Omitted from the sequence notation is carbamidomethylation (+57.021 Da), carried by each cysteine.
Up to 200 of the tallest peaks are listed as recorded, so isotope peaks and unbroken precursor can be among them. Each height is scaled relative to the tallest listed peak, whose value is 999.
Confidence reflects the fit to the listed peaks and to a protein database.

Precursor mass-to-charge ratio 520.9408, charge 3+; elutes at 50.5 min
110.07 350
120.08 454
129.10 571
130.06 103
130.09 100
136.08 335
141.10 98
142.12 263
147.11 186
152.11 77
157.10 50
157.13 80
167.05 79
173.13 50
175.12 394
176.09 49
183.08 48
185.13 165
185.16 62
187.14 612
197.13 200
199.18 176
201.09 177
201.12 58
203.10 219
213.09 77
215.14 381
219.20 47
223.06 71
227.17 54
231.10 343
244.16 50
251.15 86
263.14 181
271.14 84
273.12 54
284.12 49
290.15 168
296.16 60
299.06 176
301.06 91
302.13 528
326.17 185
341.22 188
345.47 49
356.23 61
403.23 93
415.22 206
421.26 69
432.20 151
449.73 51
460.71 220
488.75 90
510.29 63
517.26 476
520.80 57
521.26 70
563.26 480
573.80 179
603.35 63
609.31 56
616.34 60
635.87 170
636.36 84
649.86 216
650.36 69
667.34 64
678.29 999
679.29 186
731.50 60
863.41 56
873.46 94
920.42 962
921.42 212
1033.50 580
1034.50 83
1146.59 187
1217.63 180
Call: ITEALLK[GG]DCIDR
Confidence in the match: very high, 99%
Mods: a diglycine remnant of ubiquitin on K7
Calculated monoisotopic mass: 1559.7977 Da
Error: +1.8 ppm
Explained intensity: 63%
Source protein: Transmembrane protein 131 (Tmem131, O70472)
Position in protein: 992-1003
Organism: Mus musculus
Order not fixed by the main ion series: I1-T2
Peak identities: y_1 = 175.12, y_2 = 290.15, y_3 = 403.23, y_4 = 563.26, y_5 = 678.29, y_6 = 920.42, y_6^2+ = 460.71, y_7 = 1033.50, y_7^2+ = 517.26, y_8 = 1146.59, y_8^2+ = 573.80, y_9 = 1217.63, y_9^2+ = 609.31, b_2 = 215.14, b_4 = 415.22, y_2-NH3 = 273.12, b_2-H2O = 197.13, b_3-H2O = 326.17, b_5-H2O = 510.29, a_2 = 187.14, int AL-CO = 157.13, int EA-H2O = 183.08, int AL = 185.13, int LL-CO = 199.18, int EA = 201.09, int TE-CO = 203.10, int TE-H2O = 213.09, int LL = 227.17, int TE = 231.10, int TEA-H2O = 284.12, int TEA = 302.13, int LK[GG] = 356.23, y_5 13C = 679.29, y_6 13C = 921.42, y_7 13C = 1034.50

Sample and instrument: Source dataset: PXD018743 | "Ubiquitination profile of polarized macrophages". Sample source (organism): Mus musculus. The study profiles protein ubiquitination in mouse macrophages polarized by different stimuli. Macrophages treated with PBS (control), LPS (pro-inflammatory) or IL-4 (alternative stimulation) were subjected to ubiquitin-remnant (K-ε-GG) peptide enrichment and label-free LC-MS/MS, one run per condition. Recorded for this sample: material: macrophages; treatment: vehicle (PBS); extract: K-ε-GG ubiquitin remnant peptide enrichment. The proteins were cleaved with trypsin. Instrument: Q Exactive, HCD.